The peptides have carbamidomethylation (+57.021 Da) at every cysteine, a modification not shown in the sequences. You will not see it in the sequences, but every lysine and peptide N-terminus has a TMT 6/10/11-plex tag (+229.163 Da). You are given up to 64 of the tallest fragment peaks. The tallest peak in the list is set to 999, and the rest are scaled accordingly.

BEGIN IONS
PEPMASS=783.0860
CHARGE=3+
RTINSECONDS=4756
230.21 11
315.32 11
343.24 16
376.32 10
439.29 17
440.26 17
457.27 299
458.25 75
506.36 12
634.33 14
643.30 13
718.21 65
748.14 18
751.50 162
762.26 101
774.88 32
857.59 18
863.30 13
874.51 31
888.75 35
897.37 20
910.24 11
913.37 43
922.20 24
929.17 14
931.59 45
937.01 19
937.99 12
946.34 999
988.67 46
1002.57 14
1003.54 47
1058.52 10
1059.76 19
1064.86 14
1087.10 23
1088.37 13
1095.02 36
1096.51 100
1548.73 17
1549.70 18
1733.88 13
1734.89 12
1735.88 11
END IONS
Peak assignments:
m/z 457.27: y4
m/z 888.75: b12(2+)
m/z 946.34: b13(2+) +D
m/z 1087.10: b16(2+) +PQG
m/z 458.25: y4 M+1
Match: IYQGSSGSYFVKDPQGR (prob. 0.99)
Theoretical neutral mass: 2346.2374 Da | Explained intensity: 56% | Bond coverage: 3 of 16 | Source protein: Phosphatidylinositol 4-kinase type 2-alpha (PI4K2A, Q9BTU6) | Measured neutral mass: 2346.236 Da

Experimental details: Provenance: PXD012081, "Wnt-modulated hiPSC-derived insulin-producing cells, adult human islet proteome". Biological source: Homo sapiens. Recorded for this sample: run type: fraction series; material: hiPSC-derived pancreatic endocrine cells and adult pancreatic islets (mixed in TMT pool); extract: basic pH reversed-phase peptide fraction. Proteolysis was carried out with trypsin. Recorded with CID fragmentation (instrument: Orbitrap Fusion). Fragment masses are of low resolution, good to about 0.5 m/z.